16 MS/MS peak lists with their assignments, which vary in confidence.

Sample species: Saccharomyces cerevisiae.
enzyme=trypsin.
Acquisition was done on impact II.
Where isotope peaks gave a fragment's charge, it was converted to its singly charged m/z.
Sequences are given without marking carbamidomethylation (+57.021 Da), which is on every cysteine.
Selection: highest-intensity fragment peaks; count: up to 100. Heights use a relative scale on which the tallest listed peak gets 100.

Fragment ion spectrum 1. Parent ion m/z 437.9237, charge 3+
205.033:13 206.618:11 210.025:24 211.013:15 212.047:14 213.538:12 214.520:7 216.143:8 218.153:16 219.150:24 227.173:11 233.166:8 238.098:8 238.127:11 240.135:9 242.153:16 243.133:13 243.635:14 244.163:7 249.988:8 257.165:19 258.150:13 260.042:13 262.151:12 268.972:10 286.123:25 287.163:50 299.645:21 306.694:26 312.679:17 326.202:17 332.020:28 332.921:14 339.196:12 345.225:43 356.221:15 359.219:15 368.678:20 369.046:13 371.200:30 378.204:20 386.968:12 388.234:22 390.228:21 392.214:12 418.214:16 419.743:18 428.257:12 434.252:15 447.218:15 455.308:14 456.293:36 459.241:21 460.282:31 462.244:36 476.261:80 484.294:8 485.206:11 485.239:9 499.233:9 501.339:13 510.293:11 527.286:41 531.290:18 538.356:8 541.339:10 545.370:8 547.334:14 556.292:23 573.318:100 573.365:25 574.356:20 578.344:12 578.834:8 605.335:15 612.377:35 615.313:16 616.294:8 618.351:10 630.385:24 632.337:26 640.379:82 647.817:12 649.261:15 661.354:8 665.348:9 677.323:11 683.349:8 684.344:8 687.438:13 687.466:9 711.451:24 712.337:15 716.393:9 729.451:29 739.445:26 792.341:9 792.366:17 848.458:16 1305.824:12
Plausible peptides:
* GVVRDIVPMGIR: 0.99
Modifications: none; Molecular formula: C57H102N18O15S; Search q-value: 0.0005; Precursor neutral mass: 1310.749 Da; Order not shown by the fragments: G1-I6, G10-R12
Fragment ions: 573.318 = y5+, 640.379 = b6+, 476.261 = y4+, 287.163 = y5++, 345.225 = y3+, 739.445 = b7+, 286.123 = int PMG, 711.451 = a7+, 556.292 = y5-NH3+, 459.241 = y4-NH3+

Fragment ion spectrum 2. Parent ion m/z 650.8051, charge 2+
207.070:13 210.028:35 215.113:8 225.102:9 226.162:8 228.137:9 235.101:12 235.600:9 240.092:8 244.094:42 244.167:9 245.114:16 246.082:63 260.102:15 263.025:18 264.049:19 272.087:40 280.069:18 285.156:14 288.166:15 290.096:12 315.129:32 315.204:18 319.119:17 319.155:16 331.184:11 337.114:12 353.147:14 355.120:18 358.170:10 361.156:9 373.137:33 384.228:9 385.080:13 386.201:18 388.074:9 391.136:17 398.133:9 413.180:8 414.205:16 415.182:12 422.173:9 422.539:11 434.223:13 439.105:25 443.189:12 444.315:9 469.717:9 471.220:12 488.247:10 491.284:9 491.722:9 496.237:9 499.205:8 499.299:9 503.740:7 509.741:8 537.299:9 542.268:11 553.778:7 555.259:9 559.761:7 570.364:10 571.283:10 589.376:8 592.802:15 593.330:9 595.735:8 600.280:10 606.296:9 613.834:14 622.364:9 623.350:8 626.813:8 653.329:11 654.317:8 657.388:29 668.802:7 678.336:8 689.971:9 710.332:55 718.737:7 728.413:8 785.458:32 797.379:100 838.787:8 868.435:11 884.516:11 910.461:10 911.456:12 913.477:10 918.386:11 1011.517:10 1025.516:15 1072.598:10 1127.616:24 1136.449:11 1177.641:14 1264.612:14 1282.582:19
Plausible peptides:
* DSSTISGVYESR: 0.90
Modifications: none; Molecular formula: C53H85N15O23; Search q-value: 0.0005; Precursor neutral mass: 1299.596 Da; Order not shown by the fragments: D1-S3, S6-G7, V8-R12
Fragment ions: 797.379 = y7+, 272.087 = b3-H2O+, 373.137 = b4-H2O+, 290.096 = b3+, 653.329 = y5+, 1011.517 = y9+, 910.461 = y8+

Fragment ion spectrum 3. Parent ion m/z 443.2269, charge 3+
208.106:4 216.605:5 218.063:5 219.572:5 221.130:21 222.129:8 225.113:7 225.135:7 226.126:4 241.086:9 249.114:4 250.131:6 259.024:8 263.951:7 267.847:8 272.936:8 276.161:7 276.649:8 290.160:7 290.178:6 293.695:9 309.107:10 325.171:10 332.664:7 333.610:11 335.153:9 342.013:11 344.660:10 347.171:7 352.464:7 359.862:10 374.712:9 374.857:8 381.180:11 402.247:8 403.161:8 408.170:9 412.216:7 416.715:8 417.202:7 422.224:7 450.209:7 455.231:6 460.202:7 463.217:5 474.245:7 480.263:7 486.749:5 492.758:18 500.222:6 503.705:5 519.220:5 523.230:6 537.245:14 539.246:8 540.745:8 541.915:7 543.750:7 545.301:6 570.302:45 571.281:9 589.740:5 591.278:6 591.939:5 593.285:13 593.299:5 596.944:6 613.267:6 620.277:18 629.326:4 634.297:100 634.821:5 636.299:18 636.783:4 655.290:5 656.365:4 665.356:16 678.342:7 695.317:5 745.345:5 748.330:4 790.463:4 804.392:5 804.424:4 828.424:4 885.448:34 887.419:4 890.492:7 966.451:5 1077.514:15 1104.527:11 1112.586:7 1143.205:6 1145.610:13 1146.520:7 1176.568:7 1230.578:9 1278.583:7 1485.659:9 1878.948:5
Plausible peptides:
* NTGAVGYNKEFK: 0.90
Modifications: none; Molecular formula: C59H90N16O19; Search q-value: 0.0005; Precursor neutral mass: 1326.659 Da; Order not shown by the fragments: N1-A4, K9-F11
Fragment ions: 885.448 = y7+, 492.758 = y8++, 665.356 = y5+, 276.161 = y4++, 591.278 = b11++, 828.424 = y6+, 887.419 = b9-H2O+

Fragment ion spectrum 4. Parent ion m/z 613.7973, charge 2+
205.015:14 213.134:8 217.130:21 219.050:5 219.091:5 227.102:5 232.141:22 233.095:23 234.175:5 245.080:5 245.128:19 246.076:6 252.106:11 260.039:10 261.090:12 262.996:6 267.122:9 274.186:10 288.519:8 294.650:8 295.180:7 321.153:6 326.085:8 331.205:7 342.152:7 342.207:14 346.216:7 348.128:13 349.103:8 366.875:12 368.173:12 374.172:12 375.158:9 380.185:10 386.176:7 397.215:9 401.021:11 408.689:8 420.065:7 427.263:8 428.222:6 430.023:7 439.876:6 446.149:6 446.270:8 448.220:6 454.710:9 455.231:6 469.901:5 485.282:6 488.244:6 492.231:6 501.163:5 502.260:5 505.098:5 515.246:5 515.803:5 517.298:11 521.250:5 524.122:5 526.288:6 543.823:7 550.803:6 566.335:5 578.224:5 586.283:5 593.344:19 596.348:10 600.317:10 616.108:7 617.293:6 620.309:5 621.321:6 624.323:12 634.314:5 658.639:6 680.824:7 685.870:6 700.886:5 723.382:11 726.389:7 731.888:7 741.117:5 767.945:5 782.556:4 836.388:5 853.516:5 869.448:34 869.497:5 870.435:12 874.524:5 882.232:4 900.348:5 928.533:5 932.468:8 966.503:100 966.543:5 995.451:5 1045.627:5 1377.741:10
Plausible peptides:
* MEPFEFTLGR: 0.98
Modifications: none; Molecular formula: C56H83N13O16S; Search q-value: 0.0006; Precursor neutral mass: 1225.580 Da; Order not shown by the fragments: M1-E2, F4-E5, T7-L8, G9-R10
Fragment ions: 966.503 = y8+, 869.448 = y7+, 233.095 = a2+, 232.141 = y2+, 593.344 = y5+, 374.172 = int EPF, 261.090 = b2+, 446.270 = y4+, 995.451 = b8+

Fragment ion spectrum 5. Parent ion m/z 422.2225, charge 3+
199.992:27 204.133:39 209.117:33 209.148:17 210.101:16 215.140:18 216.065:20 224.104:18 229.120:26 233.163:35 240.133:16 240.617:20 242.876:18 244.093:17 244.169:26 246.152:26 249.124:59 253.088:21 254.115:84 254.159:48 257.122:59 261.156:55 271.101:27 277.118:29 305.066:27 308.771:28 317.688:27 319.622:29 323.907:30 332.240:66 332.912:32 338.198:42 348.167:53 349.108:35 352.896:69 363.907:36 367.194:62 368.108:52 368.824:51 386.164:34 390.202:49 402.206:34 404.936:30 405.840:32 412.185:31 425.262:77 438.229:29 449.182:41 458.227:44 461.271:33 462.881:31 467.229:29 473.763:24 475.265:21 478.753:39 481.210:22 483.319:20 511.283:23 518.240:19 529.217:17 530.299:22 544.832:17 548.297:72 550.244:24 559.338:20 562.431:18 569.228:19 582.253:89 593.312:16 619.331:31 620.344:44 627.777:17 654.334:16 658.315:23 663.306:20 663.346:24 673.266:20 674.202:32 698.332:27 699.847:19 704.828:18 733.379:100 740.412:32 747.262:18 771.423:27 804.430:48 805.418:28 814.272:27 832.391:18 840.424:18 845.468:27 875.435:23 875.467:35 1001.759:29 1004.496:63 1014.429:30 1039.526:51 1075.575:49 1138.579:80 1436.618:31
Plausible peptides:
* LFEAANASEKGK: 0.99
Modifications: none; Molecular formula: C55H89N15O19; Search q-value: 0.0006; Precursor neutral mass: 1263.646 Da; Order not shown by the fragments: L1-F2, E9-K10, G11-K12
Fragment ions: 733.379 = y7+, 548.297 = y5+, 1004.496 = y10+, 367.194 = y7++, 261.156 = b2+, 390.202 = b3+, 804.430 = y8+, 204.133 = y2+, 875.467 = y9+, 233.163 = a2+, 461.271 = y4+, 619.331 = y6+, 438.229 = y9++, 530.299 = y5-H2O+

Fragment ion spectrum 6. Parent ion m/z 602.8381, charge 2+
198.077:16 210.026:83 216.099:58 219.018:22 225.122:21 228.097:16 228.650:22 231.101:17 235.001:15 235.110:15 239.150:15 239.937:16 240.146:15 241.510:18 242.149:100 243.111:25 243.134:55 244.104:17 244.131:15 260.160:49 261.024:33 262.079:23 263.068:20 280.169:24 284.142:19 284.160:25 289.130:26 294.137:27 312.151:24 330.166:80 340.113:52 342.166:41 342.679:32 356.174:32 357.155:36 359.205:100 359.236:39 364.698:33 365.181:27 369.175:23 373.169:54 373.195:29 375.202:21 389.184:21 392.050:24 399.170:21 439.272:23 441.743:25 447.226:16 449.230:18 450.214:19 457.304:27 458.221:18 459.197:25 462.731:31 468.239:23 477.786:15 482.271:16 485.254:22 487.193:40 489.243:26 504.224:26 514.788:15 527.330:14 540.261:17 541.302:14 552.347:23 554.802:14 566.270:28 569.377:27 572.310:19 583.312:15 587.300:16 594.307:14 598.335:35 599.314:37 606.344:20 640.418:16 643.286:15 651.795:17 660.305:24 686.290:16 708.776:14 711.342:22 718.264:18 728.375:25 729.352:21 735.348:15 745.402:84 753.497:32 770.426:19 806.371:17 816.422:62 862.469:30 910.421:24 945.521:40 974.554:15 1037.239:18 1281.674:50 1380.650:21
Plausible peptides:
* IKQNNFLSQL: 0.90
Modifications: none; Molecular formula: C54H89N15O16; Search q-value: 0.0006; Precursor neutral mass: 1203.662 Da; Order not shown by the fragments: I1-N5, L7-S8, Q9-L10
Fragment ions: 242.149 = y2-H2O+, 745.402 = b6+, 330.166 = y3-NH3+, 243.134 = y2-NH3+, 260.160 = y2+, 945.521 = b8+, 598.335 = b5+, 728.375 = b6-NH3+

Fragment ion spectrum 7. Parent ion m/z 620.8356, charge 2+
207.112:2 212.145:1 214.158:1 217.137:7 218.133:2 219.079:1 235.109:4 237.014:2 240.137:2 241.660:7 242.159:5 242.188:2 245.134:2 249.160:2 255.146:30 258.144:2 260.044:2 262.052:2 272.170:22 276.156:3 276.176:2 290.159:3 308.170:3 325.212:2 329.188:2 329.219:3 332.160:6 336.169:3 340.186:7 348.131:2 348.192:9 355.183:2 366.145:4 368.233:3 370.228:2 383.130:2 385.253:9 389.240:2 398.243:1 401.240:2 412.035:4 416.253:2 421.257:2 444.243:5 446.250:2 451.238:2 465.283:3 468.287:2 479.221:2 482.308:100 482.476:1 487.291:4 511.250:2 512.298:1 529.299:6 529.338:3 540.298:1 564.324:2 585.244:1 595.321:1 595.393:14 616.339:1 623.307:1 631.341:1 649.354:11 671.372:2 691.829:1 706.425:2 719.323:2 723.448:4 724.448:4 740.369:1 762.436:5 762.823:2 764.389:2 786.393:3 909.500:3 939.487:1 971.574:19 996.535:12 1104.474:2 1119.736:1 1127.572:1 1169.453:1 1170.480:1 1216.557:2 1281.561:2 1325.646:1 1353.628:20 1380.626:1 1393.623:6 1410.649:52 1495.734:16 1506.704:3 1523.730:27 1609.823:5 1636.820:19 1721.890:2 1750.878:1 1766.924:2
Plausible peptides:
* LMSFLYPLEK: 0.90
Modifications: none; Molecular formula: C60H93N11O15S; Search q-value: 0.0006; Precursor neutral mass: 1239.657 Da; Order not shown by the fragments: Y6-P7, E9-K10
Fragment ions: 996.535 = y8+, 649.354 = y5+, 217.137 = a2+, 332.160 = b3+, 762.436 = y6+, 276.156 = y2+, 909.500 = y7+, 258.144 = y2-H2O+, 245.134 = b2+, 389.240 = y3+, 468.287 = y4-H2O+, 446.250 = y7-H2O++, 631.341 = y5-H2O+, 1127.572 = y9+

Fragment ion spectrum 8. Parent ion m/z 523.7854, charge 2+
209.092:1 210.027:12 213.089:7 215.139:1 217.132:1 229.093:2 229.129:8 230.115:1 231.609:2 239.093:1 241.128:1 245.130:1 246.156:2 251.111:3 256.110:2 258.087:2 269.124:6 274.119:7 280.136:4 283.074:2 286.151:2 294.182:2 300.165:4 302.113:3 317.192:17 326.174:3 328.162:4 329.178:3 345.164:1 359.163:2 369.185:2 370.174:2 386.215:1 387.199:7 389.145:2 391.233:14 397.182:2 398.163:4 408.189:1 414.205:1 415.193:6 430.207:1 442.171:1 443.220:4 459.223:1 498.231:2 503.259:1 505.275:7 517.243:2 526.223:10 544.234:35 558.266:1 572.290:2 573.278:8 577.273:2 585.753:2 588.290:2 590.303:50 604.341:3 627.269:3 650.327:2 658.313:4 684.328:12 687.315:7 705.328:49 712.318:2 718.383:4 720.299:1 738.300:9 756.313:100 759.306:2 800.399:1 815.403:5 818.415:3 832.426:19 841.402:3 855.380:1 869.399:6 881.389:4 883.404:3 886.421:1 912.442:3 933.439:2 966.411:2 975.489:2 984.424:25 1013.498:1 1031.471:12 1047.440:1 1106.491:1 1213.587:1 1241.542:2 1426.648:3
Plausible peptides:
* TINNVNPFK: 0.90
Modifications: none; Molecular formula: C47H75N13O14; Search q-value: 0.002; Precursor neutral mass: 1045.556 Da; Order not shown by the fragments: T1-I2, F8-K9
Fragment ions: 832.426 = y7+, 391.233 = y3+, 505.275 = y4+, 815.403 = y7-NH3+, 718.383 = y6+, 443.220 = b4+, 604.341 = y5+, 329.178 = b3+, 294.182 = y2+, 215.139 = b2+

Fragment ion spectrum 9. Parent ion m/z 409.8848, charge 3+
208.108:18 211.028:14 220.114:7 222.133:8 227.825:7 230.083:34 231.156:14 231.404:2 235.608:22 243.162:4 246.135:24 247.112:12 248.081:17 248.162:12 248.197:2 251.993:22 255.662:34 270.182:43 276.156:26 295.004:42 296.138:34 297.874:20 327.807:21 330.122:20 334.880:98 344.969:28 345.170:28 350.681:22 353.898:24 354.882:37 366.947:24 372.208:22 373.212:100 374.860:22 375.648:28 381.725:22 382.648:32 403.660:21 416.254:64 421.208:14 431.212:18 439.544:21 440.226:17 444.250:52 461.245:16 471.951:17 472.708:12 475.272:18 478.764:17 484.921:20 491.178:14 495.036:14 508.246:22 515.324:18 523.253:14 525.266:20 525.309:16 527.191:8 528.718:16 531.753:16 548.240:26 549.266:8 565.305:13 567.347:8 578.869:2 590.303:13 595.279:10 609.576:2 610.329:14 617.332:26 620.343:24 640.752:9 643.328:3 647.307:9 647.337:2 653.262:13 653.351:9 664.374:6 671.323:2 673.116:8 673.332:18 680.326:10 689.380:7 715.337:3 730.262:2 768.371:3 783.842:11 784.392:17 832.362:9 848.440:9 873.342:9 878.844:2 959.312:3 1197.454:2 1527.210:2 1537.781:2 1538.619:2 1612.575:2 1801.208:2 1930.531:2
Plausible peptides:
* LAHGEYIAPEK: 0.90
Modifications: none; Molecular formula: C56H86N14O17; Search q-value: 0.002; Precursor neutral mass: 1226.633 Da; Order not shown by the fragments: L1-E5, E10-K11
Fragment ions: 373.212 = y3+, 444.250 = y4+, 276.156 = y2+, 508.246 = b5+, 784.392 = b7+, 549.266 = y10-NH3++, 643.328 = a6+, 671.323 = b6+

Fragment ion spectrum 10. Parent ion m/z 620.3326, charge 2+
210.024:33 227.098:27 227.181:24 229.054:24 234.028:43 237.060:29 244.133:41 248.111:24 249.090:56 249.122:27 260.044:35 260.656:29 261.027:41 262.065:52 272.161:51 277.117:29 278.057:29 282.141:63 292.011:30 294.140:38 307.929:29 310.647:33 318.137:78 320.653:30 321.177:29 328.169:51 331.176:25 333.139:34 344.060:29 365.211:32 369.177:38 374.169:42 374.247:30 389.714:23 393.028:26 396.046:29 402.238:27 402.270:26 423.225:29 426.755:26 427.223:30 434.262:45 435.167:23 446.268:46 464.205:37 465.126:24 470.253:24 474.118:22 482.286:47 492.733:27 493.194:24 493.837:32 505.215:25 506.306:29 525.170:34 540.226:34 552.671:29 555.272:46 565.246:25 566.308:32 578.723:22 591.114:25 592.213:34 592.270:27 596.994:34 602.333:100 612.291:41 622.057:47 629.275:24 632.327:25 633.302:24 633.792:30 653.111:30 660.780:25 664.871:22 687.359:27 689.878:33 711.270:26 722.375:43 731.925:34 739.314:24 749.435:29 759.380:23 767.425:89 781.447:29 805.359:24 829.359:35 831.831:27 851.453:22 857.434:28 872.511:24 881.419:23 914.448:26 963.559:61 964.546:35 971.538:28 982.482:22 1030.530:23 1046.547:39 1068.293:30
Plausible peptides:
* FEPVFSVISSK: 0.90
Modifications: none; Molecular formula: C59H90N12O17; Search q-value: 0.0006; Precursor neutral mass: 1238.651 Da; Order not shown by the fragments: F1-E2, F5-V7, S9-K11
Fragment ions: 767.425 = y7+, 963.559 = y9+, 482.286 = y9++, 434.262 = y4+, 374.169 = b3+, 277.117 = b2+, 321.177 = y3+, 249.122 = a2+

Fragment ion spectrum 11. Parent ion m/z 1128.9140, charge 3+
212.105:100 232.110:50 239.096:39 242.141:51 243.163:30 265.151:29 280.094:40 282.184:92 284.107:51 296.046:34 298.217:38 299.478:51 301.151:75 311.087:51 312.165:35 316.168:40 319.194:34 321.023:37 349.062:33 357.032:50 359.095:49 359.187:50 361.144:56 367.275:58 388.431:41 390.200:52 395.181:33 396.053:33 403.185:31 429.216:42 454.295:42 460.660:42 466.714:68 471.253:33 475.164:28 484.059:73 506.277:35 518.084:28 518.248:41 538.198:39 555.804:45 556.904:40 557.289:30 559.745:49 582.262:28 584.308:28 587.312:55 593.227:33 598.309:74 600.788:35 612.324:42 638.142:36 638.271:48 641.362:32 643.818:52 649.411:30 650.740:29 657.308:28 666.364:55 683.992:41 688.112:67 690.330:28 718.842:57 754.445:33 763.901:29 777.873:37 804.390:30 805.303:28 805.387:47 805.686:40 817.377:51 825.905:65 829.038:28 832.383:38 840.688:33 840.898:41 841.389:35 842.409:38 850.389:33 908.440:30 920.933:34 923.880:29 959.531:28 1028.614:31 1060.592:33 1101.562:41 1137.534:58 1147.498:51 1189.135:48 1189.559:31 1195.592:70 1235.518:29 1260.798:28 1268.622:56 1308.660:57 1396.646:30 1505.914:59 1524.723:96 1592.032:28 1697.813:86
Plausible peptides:
* NWTNTTHTAQLQQTAVPLALPIFNFDDISK: 0.60
Precursor neutral mass: 3383.720 Da
Fragment ions: 1524.723 = b13+, 598.309 = y10++, 1195.592 = y10+, 1308.660 = y11+, 1268.622 = b11+, 284.107 = b2-NH3+, 1396.646 = b12+, 804.390 = b14-H2O++, 690.330 = b12-NH3++

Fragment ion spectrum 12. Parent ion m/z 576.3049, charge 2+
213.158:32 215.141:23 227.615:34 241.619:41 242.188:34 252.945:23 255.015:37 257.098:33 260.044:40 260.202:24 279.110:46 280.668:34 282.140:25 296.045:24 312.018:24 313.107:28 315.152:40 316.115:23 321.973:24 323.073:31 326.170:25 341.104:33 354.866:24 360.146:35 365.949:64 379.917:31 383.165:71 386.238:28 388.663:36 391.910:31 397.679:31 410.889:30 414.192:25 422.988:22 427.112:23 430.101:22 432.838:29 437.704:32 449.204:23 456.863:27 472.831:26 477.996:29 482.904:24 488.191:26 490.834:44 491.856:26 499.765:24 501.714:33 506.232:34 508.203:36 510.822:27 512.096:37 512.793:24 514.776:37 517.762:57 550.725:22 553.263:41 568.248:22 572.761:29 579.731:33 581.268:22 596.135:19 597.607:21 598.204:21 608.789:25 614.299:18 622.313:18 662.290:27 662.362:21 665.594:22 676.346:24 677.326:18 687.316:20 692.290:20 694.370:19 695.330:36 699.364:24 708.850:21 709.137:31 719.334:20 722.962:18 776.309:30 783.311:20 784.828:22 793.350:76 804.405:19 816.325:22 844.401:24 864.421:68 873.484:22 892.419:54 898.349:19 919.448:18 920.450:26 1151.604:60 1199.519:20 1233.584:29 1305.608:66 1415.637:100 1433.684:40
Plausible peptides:
* RAYDGETVIK: 0.85
Modifications: none; Molecular formula: C50H82N14O17; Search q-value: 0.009; Precursor neutral mass: 1150.595 Da; Order not shown by the fragments: R1-D4, G5-E6, I9-K10
Fragment ions: 793.350 = b7+, 864.421 = a8+, 1151.604 = precursor+, 892.419 = b8+, 388.663 = b7-NH3++, 242.188 = y2-H2O+, 506.232 = b4+, 437.704 = b8-H2O++, 776.309 = b7-NH3+, 260.202 = y2+, 692.290 = b6+

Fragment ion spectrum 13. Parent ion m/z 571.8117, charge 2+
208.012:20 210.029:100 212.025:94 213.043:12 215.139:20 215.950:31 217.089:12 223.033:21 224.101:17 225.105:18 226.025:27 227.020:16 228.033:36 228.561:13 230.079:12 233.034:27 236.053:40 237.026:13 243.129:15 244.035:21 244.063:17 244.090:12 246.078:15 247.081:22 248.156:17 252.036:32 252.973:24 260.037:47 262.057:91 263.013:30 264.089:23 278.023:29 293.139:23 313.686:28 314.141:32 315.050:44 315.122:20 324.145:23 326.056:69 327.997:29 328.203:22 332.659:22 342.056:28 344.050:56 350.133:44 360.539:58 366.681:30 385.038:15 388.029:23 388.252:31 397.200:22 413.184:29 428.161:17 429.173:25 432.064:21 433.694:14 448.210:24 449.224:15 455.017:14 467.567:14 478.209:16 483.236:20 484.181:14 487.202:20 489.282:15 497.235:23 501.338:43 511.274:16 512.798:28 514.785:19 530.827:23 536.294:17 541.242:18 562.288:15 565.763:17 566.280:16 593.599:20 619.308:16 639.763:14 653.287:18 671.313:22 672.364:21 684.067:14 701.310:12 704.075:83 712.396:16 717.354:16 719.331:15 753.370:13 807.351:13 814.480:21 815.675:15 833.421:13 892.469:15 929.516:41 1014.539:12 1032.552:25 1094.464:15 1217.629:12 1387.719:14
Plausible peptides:
* NVDGNAALGAIK: 0.90
Modifications: none; Molecular formula: C48H83N15O17; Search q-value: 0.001; Precursor neutral mass: 1141.609 Da; Order not shown by the fragments: G4-A7, G9-K12
Fragment ions: 501.338 = y5+, 929.516 = y10+, 388.252 = y4+, 814.480 = y9+, 514.785 = y11++

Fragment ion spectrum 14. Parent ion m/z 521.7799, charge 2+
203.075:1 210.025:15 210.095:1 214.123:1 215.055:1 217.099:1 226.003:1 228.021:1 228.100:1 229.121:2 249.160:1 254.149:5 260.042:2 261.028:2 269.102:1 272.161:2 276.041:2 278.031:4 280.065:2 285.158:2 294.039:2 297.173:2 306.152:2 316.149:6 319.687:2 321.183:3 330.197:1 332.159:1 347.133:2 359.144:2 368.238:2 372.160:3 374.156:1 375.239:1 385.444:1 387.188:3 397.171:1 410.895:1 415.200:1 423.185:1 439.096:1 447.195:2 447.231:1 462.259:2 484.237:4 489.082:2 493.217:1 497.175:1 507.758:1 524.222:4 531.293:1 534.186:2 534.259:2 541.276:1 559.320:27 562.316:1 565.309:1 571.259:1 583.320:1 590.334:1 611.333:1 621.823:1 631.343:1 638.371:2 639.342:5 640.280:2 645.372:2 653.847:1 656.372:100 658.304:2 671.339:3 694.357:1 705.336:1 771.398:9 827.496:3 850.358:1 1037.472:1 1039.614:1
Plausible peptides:
* ASLDPPSISR: 0.98
Modifications: none; Molecular formula: C44H75N13O16; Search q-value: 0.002; Precursor neutral mass: 1041.545 Da; Order not shown by the fragments: A1-L3, P6-S7, I8-R10
Fragment ions: 656.372 = y6+, 559.320 = y5+, 771.398 = y7+, 316.149 = int SLD, 639.342 = y6-NH3+, 254.149 = b3-H2O+, 484.237 = b5+, 387.188 = b4+, 229.121 = int LD, 638.371 = y6-H2O+, 319.687 = y6-H2O++, 272.161 = b3+, 375.239 = y3+, 397.171 = int DPPS

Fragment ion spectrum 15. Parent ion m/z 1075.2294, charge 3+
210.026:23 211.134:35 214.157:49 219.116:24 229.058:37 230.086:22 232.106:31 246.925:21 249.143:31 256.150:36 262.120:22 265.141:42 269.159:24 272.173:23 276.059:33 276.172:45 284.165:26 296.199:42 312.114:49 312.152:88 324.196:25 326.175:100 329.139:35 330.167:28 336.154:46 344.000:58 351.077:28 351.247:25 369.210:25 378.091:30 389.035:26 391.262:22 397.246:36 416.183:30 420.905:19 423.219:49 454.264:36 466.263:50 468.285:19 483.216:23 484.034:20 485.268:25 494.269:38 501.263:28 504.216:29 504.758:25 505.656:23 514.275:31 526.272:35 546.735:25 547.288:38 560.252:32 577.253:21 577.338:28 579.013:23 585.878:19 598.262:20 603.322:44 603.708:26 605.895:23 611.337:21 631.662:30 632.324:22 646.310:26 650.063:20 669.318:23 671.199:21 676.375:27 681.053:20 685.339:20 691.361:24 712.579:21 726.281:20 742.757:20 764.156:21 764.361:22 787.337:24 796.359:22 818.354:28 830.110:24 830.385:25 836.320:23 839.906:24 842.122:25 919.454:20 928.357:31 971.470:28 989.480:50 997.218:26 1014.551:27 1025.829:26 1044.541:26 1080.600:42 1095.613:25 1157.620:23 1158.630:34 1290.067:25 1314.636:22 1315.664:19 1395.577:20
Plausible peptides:
* QIGFTPELTGLQPVDISLPDIPNSSSGAELK: 0.60
Precursor neutral mass: 3222.666 Da
Fragment ions: 989.480 = y10+, 214.157 = a2+, 547.288 = b5+, 971.470 = y10-H2O+, 1044.541 = b10+, 691.361 = y7+, 1157.620 = b11+, 1314.636 = y13+

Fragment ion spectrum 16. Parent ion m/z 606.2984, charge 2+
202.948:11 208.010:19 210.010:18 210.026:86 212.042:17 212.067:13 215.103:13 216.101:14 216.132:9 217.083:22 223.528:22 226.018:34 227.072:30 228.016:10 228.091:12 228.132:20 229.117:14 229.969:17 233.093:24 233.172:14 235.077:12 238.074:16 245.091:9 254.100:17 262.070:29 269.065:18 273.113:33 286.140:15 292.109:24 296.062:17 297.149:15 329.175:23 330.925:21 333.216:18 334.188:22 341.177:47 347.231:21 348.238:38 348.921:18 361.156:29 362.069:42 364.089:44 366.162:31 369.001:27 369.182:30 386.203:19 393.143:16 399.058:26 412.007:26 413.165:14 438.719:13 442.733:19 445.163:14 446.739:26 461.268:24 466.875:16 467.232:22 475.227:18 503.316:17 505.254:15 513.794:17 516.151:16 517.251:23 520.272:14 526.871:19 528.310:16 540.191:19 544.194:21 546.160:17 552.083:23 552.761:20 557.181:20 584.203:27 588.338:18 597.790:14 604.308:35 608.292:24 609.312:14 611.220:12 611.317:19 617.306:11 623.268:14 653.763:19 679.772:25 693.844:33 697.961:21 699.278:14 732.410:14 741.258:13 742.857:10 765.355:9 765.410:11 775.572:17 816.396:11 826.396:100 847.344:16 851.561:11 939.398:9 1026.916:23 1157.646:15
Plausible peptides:
* QSGISYDNLSK: 0.90
Modifications: none; Molecular formula: C51H82N14O20; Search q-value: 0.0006; Precursor neutral mass: 1210.582 Da; Order not shown by the fragments: Q1-S2, G3-I4, S5-D7, L9-K11
Fragment ions: 826.396 = y7+, 369.182 = b4-NH3+, 461.268 = y4+, 347.231 = y3+, 386.203 = b4+, 847.344 = b8-H2O+, 216.101 = b2+, 597.790 = precursor-NH3++, 216.132 = y2-H2O+